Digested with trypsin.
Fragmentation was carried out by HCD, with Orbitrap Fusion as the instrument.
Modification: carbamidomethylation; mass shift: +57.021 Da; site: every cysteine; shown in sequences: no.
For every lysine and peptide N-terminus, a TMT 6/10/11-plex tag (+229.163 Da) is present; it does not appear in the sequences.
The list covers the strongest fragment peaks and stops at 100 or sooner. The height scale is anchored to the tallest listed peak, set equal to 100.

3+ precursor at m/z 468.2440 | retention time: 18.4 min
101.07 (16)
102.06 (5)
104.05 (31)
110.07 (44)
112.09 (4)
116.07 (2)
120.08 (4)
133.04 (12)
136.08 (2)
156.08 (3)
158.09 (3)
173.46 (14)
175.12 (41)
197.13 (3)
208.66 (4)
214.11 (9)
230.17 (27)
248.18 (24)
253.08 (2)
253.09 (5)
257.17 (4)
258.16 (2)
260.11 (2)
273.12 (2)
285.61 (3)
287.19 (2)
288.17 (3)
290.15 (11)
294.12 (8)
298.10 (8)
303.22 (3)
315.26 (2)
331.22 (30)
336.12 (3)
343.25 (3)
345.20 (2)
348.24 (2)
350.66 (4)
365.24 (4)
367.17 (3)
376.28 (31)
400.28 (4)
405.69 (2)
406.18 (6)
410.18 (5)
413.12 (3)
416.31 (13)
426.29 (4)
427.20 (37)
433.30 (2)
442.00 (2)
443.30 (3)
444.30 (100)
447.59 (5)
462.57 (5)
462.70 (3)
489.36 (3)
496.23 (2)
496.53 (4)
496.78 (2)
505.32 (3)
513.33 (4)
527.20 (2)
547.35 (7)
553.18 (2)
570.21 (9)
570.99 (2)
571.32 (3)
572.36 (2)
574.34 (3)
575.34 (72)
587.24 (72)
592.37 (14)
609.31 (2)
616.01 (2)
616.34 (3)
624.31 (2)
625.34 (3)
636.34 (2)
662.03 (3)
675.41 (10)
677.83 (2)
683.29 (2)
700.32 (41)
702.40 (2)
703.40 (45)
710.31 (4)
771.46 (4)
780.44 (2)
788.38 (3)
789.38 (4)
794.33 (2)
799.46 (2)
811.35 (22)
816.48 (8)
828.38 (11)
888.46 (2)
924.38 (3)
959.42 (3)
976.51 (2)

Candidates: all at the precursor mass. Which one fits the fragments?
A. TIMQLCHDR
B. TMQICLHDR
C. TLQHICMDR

The answer is A.

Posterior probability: 0.99
Annotated peaks: 101.07: imm Q, 104.05: imm M, 110.07: imm H, 112.09: imm R-NH3, 133.04: imm C(cam), 158.09: y1-NH3, 175.12: y1, 214.11: y3²⁺, 230.17: intact tag, 253.09: int HD, 260.11: int MQ, 273.12: y2-NH3, 285.61: y4-NH3²⁺, 290.15: y2, 294.12: y4²⁺, 298.10: int CH, 303.22: a1, 331.22: b1, 350.66: y5²⁺, 405.69: y6-H2O²⁺, 406.18: y6-NH3²⁺, 410.18: y3-NH3, 413.12: int CHD, 416.31: a2, 426.29: b2-H2O, 427.20: y3, 444.30: b2, 462.57: precursor-NH3³⁺, 547.35: a3, 570.21: y4-NH3, 575.34: b3, 587.24: y4, 675.41: a4, 683.29: y5-NH3, 700.32: y5, 703.40: b4, 799.46: b5-NH3, 811.35: y6-NH3, 816.48: b5, 828.38: y6, 959.42: y7, 976.51: b6